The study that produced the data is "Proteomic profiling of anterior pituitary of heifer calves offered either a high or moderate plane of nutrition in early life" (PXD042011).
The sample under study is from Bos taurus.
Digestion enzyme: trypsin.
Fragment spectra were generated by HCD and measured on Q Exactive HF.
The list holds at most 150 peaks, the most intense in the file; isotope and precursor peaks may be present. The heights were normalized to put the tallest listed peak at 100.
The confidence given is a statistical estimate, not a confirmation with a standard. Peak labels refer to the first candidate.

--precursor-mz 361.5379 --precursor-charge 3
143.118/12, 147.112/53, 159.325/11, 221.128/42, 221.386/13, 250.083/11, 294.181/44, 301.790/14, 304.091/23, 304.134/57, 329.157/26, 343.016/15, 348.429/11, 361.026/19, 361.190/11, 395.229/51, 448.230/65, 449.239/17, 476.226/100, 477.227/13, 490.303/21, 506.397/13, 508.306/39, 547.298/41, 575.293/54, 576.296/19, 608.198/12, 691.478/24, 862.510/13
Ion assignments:
147.112 y1
294.181 y2
395.229 y3
329.157 b3
476.226 b4
575.293 b5
490.303 y4-18
448.230 a4
547.298 a5
477.227 b4 iso1
576.296 b5 iso1
Top candidate: DRGFVLTFK
Confidence: confident
Modifications: none
Formula: C51H79N13O13
Intensity explained: 58%
Measured neutral mass: 1081.592 Da
Order not shown by the fragments: D1-G3